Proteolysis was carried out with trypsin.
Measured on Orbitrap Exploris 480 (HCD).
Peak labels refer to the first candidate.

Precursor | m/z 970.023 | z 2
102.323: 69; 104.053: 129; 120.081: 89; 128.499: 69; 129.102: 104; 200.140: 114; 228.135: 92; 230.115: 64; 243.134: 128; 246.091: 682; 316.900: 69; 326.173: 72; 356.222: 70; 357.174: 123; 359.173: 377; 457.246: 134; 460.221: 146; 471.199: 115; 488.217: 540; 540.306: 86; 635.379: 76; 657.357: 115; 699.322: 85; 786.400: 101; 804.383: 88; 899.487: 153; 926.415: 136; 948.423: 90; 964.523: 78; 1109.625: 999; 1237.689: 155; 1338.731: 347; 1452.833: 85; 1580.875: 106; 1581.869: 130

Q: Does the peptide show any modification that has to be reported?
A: No, none to report.

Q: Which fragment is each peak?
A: 457.246: y3, 657.357: y5, 786.400: y6, 899.487: y7, 1109.625: y9, 1237.689: y10, 1338.731: y11, 1580.875: y13, 246.091: b2, 359.173: b3, 488.217: b4, 129.102: y1-H2O, 471.199: b4-NH3, 460.221: a4, 200.140: internal-NI-CO, 228.135: internal-NI, 230.115: internal-TQ, 243.134: internal-IE, 540.306: internal-PILES, 104.053: immonium M, 120.081: immonium F, 1581.869: y13 M+1

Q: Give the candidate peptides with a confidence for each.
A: MNIEITQPILESIFYK [high]

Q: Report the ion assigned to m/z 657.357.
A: The annotation at m/z 657.357 is y5, which stands for the last 5 residues (SIFYK), charge 1+.

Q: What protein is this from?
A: Diadenylate cyclase (dacA, F0RGE8, Cellulophaga lytica), residues 157 to 172.